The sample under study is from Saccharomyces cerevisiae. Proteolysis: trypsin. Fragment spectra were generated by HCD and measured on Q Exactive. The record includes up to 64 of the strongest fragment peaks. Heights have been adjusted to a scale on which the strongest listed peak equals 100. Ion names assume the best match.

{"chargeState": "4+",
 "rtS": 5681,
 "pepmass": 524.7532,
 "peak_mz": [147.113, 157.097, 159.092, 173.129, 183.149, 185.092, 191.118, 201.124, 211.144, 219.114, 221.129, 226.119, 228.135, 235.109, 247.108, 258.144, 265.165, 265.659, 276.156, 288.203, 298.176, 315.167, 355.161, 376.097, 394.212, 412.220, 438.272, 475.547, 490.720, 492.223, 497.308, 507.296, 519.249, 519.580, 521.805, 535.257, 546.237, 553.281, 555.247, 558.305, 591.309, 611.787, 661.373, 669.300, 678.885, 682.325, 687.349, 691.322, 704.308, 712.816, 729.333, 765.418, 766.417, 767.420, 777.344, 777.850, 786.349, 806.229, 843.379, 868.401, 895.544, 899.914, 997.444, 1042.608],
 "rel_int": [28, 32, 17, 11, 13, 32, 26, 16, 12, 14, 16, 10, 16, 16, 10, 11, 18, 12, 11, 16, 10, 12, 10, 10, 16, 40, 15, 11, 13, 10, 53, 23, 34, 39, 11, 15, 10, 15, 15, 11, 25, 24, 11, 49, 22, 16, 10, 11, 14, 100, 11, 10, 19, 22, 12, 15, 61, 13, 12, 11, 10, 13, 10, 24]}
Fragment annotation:
712.816: y11²⁺
786.349: y12²⁺
669.300: y10²⁺
412.220: b5
157.097: a2
185.092: b2
147.113: y1
611.787: y9²⁺
507.296: b6-H2O
394.212: b5-H2O
228.135: int LGG
235.109: int FS
535.257: y4
438.272: int PLGGI
777.850: y12-H2O²⁺ iso1
555.247: y8²⁺
704.308: y11-NH3²⁺
490.720: y7²⁺
183.149: int PL-CO
899.914: y15²⁺
777.344: y12-H2O²⁺
843.379: y6
211.144: int PL
276.156: y2
258.144: y2-H2O
475.547: y11³⁺
729.333: y5
546.237: y8-H2O²⁺
298.176: b3
Ranked matches: {"SPLGGIFSDIEHNH[+57.0215]C[+57.0215]VEK": 0.90}
PTMs: carbamidomethylation on H14 and carbamidomethylation on C15; Molecular formula: C90H138N26O30S; Precursor mass error: +2.1 ppm; Protein match: 5'-3' exoribonuclease 1 (XRN1, P22147); Position in protein: 691-708; Observed mass: 2094.984 Da